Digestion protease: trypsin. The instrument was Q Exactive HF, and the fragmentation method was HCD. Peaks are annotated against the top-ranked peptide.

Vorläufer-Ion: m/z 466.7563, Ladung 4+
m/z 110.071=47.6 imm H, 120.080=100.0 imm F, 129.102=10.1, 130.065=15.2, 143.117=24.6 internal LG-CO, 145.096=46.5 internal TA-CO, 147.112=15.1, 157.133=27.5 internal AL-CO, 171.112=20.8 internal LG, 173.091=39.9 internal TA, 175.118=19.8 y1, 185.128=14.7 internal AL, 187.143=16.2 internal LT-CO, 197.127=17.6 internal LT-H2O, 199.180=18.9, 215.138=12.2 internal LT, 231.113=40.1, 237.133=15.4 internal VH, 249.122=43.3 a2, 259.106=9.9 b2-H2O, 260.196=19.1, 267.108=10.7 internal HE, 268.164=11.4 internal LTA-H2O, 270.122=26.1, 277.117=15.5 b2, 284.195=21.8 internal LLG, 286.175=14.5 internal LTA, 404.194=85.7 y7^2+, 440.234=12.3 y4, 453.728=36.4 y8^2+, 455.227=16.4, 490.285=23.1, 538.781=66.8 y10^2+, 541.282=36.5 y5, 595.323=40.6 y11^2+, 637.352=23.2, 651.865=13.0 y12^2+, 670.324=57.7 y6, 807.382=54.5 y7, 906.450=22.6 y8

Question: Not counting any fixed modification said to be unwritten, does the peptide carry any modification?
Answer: No, there is none to report.

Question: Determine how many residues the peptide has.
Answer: 17 residues long.

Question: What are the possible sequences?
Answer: EFLTALLGIVHETGHAR
Confidence: confident

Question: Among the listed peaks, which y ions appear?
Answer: y1, y4, y5, y6, y7, y8, y10, y11 and y12.

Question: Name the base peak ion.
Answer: Peak at m/z 120.080, assigned imm F: the immonium ion of phenylalanine.